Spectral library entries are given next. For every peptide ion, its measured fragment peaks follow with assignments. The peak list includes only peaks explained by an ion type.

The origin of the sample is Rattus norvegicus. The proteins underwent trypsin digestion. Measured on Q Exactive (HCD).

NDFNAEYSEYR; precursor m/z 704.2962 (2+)
175.119 288 y(1)
202.082 444 a(2)
230.076 748 b(2)
338.181 579 y(2)
377.145 410 b(3)
554.254 378 y(4)
717.319 846 y(5)
846.360 881 y(6)
917.395 993 y(7)
1014.419 254 y(8)-NH3
1031.442 999 y(8)
1178.507 493 y(9)
Estimated probability: 0.99

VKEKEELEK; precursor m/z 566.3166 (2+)
147.112 247 y(1)
228.170 221 b(2)
258.144 206 y(2)-H2O
276.153 60 y(2)
357.214 79 b(3)
389.237 79 y(3)
508.268 65 y(8)-NH3++
516.781 585 y(8)++
518.280 102 y(4)
629.314 108 y(5)-H2O
647.322 261 y(5)
775.413 359 y(6)
886.444 266 y(7)-H2O
904.462 999 y(7)
985.517 220 b(8)
1032.548 71 y(8)
Estimated probability: 0.99

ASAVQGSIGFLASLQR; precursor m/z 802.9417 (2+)
175.119 152 y(1)
177.103 122 internal GF-CO
205.097 110 internal GF
212.103 492 b(3)-H2O
228.135 107 internal VQ
230.113 254 b(3)
301.187 206 a(4)
329.181 146 b(4)
503.294 175 y(4)
574.330 238 y(5)
687.414 212 y(6)
834.485 210 y(7)
891.503 999 y(8)
1004.592 248 y(9)
1148.645 961 y(11)
1259.678 216 y(12)-NH3
1276.701 652 y(12)
Estimated probability: 0.99